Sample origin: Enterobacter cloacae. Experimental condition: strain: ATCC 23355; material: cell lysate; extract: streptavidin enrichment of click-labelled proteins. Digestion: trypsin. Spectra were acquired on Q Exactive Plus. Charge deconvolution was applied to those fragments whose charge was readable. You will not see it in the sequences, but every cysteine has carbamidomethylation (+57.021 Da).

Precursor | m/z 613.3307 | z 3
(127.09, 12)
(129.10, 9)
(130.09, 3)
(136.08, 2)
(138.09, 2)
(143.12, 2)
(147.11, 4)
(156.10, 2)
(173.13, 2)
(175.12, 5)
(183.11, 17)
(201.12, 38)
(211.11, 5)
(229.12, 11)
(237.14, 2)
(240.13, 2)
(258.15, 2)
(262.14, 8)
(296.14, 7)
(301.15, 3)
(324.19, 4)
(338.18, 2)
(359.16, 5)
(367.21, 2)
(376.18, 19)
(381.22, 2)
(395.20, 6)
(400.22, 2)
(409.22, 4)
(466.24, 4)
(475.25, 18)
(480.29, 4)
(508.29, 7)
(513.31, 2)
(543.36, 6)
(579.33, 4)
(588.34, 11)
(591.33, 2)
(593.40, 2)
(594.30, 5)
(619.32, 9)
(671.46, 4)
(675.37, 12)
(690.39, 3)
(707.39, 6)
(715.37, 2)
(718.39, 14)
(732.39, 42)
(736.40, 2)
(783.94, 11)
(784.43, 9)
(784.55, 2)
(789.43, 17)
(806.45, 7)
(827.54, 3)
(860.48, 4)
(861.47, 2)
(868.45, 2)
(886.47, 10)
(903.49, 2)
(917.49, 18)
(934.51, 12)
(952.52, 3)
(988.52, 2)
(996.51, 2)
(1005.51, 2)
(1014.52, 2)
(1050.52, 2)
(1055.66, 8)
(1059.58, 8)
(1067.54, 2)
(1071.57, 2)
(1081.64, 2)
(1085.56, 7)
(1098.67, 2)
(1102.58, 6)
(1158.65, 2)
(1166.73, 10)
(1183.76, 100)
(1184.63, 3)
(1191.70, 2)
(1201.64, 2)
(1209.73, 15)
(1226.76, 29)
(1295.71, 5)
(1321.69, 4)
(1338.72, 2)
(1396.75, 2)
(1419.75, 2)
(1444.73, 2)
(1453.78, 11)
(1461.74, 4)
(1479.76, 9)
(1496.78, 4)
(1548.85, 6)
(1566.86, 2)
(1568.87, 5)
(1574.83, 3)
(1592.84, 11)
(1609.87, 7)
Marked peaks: none made
Ranking: none found
Precursor neutral mass: 1836.970 Da